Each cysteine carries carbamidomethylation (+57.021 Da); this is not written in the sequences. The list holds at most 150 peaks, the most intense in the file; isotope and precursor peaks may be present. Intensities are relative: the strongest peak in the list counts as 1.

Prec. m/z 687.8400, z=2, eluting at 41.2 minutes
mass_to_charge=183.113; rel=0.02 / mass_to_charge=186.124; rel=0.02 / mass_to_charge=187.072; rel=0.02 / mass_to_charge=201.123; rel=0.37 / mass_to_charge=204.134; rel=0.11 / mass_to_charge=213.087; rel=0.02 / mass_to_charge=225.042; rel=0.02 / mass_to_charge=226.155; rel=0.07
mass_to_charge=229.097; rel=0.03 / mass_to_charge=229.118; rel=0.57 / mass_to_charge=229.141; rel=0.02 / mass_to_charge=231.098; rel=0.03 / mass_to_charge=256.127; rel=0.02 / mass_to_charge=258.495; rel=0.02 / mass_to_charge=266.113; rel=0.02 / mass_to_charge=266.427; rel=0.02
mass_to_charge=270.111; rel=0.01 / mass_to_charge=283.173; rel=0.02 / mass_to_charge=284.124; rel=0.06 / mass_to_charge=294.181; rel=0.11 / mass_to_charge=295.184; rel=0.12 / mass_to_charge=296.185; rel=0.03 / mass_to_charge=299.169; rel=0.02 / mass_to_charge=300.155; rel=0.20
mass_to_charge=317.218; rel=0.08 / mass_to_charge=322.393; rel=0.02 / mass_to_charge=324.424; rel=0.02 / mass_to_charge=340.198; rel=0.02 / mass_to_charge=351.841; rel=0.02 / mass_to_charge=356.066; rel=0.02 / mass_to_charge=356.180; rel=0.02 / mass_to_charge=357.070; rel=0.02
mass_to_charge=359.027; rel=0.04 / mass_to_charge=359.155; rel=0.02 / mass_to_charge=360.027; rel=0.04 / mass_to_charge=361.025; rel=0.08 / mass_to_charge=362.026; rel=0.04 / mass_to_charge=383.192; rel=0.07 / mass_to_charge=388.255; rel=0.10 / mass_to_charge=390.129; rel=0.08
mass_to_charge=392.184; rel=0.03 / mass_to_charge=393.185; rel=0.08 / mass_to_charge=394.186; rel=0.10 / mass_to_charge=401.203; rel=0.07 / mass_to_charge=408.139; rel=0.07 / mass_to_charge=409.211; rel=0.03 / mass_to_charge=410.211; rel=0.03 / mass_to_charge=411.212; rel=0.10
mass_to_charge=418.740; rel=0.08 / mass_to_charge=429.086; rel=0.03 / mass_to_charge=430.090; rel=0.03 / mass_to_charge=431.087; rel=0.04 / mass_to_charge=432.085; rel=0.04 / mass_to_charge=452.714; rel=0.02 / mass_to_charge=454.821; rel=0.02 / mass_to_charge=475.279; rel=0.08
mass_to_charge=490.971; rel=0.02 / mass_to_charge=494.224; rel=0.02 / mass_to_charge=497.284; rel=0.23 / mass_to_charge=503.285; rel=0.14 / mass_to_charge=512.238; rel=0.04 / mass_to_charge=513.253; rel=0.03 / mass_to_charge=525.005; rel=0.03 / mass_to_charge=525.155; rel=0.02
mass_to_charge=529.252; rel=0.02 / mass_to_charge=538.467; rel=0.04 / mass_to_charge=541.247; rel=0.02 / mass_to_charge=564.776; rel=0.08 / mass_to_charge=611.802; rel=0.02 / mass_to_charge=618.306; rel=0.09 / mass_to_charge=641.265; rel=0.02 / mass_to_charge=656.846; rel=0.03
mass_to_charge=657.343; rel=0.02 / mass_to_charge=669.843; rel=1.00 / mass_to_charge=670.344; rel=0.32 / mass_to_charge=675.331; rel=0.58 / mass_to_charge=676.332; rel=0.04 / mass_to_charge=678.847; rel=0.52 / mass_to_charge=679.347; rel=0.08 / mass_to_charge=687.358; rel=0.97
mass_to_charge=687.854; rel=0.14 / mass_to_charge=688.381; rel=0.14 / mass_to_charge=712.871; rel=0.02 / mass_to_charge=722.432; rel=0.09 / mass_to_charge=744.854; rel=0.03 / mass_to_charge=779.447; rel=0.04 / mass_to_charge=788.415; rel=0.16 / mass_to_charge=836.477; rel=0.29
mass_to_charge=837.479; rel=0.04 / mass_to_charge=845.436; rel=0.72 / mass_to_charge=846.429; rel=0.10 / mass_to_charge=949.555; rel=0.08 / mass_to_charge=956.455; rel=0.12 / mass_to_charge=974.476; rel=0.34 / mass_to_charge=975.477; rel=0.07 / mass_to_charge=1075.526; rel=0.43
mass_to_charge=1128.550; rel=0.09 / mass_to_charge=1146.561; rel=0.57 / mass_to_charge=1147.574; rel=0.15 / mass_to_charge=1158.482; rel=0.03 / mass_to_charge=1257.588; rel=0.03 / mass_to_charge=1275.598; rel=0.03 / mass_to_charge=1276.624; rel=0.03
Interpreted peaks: {"204.134": "y2", "317.218": "y3", "388.255": "y4", "503.285": "y5", "618.306": "y6", "675.331": "y7", "788.415": "y8", "845.436": "y9", "974.476": "y10", "1075.526": "y11", "1146.561": "y12", "1275.598": "y13", "229.118": "b2", "300.155": "b3", "401.203": "b4", "186.124": "y2-H2O", "1128.550": "y12-H2O", "564.776": "y12-H2O++", "1257.588": "y13-H2O", "383.192": "b4-H2O", "512.238": "b5-H2O", "201.123": "a2", "187.072": "int. EG", "213.087": "int. TE-H2O", "231.098": "int. TE", "359.155": "int. ATEG", "676.332": "y7 13C", "975.477": "y10 13C", "1147.574": "y12 13C"}
Putative peptide: VEATEGLGDDALGK (0.99)
Mods: none; Elemental formula: C57H95N15O24; Calculated mass: 1373.6674 Da; From protein: Coatomer subunit alpha (COPA, P53621); Taxon: Homo sapiens; Precursor neutral mass: 1373.665 Da; Order taken from the database: G13-K14

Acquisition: The sample analysed here came from Homo sapiens. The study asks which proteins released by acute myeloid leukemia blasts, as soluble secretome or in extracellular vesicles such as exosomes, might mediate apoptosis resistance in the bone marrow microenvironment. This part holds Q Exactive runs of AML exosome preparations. Recorded for this sample: material: exosomes (extracellular vesicles) from AML blasts; clinical group: acute myeloid leukemia; method: LC-MS/MS, Q Exactive. Fragmentation | HCD.